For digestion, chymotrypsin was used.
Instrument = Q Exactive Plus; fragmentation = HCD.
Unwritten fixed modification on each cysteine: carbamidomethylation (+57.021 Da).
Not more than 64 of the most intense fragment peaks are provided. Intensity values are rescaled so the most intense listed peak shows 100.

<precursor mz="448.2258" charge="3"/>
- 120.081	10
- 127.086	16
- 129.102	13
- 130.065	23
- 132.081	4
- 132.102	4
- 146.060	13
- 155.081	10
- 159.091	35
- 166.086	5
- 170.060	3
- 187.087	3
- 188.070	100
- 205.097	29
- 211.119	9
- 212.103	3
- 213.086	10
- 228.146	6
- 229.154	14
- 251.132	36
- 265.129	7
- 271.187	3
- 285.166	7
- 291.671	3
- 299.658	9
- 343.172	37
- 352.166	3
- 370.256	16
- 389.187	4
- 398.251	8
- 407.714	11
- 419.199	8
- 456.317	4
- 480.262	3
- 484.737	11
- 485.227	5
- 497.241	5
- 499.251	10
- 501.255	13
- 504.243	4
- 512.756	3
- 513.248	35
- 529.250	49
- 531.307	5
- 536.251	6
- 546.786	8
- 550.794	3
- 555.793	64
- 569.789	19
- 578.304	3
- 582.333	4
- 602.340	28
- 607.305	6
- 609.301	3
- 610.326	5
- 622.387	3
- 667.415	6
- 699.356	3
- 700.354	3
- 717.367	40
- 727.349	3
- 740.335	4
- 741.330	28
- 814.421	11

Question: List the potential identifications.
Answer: ARDWPDARGIW (0.99)

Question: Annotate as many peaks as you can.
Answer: [(529.250, "b4"), (717.367, "y6"), (343.172, "b3"), (159.091, "W immonium"), (513.248, "b9++"), (205.097, "y1"), (741.330, "b6"), (602.340, "y5"), (569.789, "b10++"), (501.255, "a4"), (814.421, "y7"), (407.714, "y7++"), (484.737, "b8++"), (213.086, "int(PD)"), (211.119, "b2-NH3"), (398.251, "int(ARGI)"), (285.166, "int(ARG)"), (265.129, "b4++"), (228.146, "b2"), (531.307, "y4"), (610.326, "int(PDARGI)"), (504.243, "b9-H2O++"), (187.087, "y1-H2O"), (699.356, "y6-H2O")]

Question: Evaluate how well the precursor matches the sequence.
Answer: With a calculated m/z of 448.2265, the error comes to -1.7 ppm.

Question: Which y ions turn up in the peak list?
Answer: y1, y4, y5, y6 and y7.

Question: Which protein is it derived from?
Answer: Creatine kinase S-type, mitochondrial (CKMT2, P17540), residues 242 to 252 (shared; other genes: 3).